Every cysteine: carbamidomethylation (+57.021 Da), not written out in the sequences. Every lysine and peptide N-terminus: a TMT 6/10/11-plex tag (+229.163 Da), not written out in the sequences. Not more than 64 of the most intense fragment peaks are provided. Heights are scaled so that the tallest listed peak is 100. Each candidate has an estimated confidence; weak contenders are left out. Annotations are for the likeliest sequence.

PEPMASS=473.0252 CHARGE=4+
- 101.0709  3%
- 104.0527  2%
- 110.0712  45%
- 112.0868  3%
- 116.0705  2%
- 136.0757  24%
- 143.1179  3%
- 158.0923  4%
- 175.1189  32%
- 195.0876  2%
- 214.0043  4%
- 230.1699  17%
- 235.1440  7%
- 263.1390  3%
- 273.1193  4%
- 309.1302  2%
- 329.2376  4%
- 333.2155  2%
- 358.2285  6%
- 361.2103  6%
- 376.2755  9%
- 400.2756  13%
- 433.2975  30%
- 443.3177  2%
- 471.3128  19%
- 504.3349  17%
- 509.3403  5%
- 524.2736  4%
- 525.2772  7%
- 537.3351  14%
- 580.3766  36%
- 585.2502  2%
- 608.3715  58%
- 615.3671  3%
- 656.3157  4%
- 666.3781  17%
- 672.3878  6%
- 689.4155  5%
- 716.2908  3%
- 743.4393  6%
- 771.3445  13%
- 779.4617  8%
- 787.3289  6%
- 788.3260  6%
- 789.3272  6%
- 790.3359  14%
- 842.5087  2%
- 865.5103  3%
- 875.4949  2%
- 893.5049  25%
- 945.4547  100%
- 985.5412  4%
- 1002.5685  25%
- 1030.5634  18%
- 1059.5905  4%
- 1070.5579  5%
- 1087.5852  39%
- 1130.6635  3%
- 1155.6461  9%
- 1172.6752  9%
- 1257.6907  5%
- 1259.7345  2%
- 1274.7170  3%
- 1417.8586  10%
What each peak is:
m/z 376.28: y1+ +K
m/z 433.30: y2+ +G
m/z 504.33: y3+ +A
m/z 689.42: y5+ +GQ
m/z 329.24: b1+ +V
m/z 400.28: b2+ +A
m/z 537.34: b3+ +H
m/z 666.38: b4+ +E
m/z 779.46: b5+ +I
m/z 893.50: b6+ +N
m/z 1030.56: b7+ +H
m/z 1087.59: b8+ +G
m/z 1257.69: b10+ +IG
m/z 615.37: y4-NH3+
m/z 672.39: y5-NH3+
m/z 875.49: b6-H2O+
m/z 1070.56: b8-NH3+
m/z 509.34: a3+
m/z 865.51: a6+
m/z 1002.57: a7+
m/z 1059.59: a8+
m/z 309.13: NHG internal
m/z 101.07: imm(Q)
m/z 110.07: imm(H)
m/z 230.17: whole tag
Shortlist:
* VAHEINHGIGQAGK (high, 99%)
Modifications: only the fixed ones
Error: +1.7 ppm
Cleavages seen: 13 of 13
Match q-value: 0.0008
Source protein: Suprabasin (SBSN, Q6UWP8)
Position in protein: 97-110
Protein's organism: Homo sapiens
Precursor neutral mass: 1888.072 Da
Order not shown by the fragments: none

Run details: Source organism: Homo sapiens. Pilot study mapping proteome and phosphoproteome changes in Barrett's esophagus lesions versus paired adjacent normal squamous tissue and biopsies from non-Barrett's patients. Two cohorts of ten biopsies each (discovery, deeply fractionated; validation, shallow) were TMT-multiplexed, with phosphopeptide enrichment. The sample: material: esophageal biopsy; multiplexed: Barrett's esophagus, paired adjacent normal and non-Barrett's control biopsies. The protease used was trypsin. MS/MS acquired on Q Exactive HF-X. Fragments with a clear isotope pattern were recalculated as singly charged ions.